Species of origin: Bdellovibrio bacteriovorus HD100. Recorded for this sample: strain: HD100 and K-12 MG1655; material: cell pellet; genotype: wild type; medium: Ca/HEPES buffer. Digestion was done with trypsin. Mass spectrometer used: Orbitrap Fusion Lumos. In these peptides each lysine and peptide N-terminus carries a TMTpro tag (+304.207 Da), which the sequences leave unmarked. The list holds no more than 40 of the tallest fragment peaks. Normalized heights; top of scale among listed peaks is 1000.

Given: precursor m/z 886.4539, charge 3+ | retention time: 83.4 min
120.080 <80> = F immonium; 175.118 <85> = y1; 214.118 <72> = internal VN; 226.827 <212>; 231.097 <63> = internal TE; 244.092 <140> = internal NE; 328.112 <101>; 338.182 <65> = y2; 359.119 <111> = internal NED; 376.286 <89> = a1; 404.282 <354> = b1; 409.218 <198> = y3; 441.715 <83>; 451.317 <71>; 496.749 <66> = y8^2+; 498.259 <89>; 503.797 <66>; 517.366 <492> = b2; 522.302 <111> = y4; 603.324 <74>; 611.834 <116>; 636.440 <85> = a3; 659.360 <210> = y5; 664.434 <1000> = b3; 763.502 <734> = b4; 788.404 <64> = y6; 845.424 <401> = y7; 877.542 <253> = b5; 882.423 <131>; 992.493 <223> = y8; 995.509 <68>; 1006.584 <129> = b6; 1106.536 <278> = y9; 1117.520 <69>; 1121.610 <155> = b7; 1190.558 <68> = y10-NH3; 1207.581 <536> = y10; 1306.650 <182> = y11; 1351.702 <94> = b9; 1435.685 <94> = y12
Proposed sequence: VLFVNEDTEVTNFGEHLAYR
ID confidence: 99%
Mods: only the fixed ones
Mass error: -2.2 ppm
Cleavages seen: 19 of 19
Protein: 3-methyl-2-oxobutanoate dehydrogenase (2-methylpropanoyl-transferring) (Bd0974, Q6MP89)
Protein positions: 279-298
Order not fixed by the main ion series: none